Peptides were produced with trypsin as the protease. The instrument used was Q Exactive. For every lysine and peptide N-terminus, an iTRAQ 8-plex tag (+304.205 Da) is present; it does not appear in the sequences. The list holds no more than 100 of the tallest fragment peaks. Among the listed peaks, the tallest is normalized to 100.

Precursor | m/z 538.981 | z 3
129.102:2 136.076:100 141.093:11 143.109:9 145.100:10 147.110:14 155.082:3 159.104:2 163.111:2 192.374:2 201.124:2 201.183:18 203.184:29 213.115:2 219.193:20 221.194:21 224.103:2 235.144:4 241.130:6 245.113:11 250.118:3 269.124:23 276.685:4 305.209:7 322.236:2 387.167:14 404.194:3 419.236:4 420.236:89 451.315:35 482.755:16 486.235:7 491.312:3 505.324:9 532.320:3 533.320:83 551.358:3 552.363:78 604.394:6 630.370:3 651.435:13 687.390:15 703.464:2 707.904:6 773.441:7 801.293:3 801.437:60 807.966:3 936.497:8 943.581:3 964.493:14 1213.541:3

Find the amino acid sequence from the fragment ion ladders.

Precursor neutral mass is 1613.921 Da (m/z 538.981, charge state 3+).

y ladder, read from the C-terminal end, beginning with water plus a proton (19.018):
y1 451.315: +432.297 = K(+304.21)
y2 552.363: +101.048 = T
y3 651.435: +99.072 = V
MH+ minus the last y ion: 963.49 = an unassigned stretch

b series, N-terminal residue first, counted from a proton (1.007):
b1 420.236: +419.229 = D with the terminal +304.21
b2 533.320: +113.084 = L/I
b3 630.370: +97.050 = P
b4 687.390: +57.020 = G
b5 801.437: +114.047 = N
b6 964.493: +163.056 = Y
Gap between the last b ion and the whole peptide (MH+, less water): 632.42 = an unassigned stretch

Result: DLPGNYVTK, 1613.924 Da (calculated). Telling L from I takes more than these masses.

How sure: 99%
Matched peaks: {"136.076": "imm(Y)", "155.082": "PG internal", "201.124": "VT internal", "269.124": "PGN internal", "276.685": "y(2)(2+)", "305.209": "cleaved tag", "420.236": "b(1)", "451.315": "y(1)", "505.324": "a(2)", "533.320": "b(2)", "552.363": "y(2)", "630.370": "b(3)", "651.435": "y(3)", "687.390": "b(4)", "773.441": "a(5)", "801.437": "b(5)", "807.966": "prec(2+)", "936.497": "a(6)", "964.493": "b(6)"}